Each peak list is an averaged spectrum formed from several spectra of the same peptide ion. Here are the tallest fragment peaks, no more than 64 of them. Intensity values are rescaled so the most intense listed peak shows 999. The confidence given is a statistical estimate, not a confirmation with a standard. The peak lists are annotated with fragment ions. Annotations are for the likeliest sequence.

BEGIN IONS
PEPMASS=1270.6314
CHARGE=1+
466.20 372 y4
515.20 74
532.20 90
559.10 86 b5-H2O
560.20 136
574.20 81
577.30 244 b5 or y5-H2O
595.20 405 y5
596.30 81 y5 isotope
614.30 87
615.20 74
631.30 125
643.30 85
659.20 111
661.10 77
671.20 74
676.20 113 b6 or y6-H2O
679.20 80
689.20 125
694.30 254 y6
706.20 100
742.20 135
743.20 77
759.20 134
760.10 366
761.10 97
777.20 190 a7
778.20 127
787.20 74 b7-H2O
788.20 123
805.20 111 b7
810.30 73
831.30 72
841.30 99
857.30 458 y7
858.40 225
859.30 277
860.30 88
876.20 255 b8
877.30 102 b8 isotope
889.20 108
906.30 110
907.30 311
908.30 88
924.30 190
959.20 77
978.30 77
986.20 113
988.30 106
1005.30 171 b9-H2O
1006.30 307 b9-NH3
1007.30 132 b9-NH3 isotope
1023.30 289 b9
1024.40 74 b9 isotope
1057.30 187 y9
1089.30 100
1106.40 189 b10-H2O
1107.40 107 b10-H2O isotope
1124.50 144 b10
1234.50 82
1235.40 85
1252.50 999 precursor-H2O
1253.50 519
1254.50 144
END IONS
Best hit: VNAEYVEAFTK [0.99]
Mods: none; Formula: C58H87N13O19; Calculated monoisotopic mass: 1269.6241 Da; Explained intensity: 50%; Cleavages seen: 8 of 10; Source protein: ATP synthase subunit alpha (atpA, P0ABB0); Location: 304-314; Order taken from the database: V1-N2, A3-E4

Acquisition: The sample was obtained from Escherichia coli. The spectra were recorded with CID fragmentation. Fragment m/z values are accurate only to about 0.5.